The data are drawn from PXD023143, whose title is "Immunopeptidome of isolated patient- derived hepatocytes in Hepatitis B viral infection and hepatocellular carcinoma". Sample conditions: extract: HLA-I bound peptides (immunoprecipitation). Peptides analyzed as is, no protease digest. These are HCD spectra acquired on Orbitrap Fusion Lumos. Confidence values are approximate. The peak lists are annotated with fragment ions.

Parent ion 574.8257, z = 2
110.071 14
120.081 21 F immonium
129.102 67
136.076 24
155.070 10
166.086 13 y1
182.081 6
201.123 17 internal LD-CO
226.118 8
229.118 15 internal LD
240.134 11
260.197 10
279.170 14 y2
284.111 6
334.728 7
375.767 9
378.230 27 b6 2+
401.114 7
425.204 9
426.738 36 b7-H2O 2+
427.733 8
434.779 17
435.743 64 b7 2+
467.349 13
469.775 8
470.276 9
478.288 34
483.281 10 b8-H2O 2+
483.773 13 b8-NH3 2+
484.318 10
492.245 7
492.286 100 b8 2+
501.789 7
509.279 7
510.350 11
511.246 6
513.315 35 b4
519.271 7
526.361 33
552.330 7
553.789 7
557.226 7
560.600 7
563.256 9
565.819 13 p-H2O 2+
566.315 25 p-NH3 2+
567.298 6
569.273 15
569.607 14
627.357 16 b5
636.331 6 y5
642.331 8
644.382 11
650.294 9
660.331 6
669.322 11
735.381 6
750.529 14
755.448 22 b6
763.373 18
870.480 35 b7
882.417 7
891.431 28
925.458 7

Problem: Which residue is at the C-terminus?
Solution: Phenylalanine, i.e. F.

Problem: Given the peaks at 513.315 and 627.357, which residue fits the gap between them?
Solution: For a gap of 114.042, the match is asparagine (N), with residue mass 114.043.

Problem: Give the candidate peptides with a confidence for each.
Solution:
#1 RKLDNKDLF: high, 98%

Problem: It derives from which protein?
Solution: Copine-3 (CPNE3, O75131), residues 148 to 156.

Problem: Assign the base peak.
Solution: mz=492.286; ion=b8 2+; description=the first 8 residues (RKLDNKDL), charge 2+

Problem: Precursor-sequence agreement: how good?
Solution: Error +1.6 ppm vs. calculated m/z 574.8248.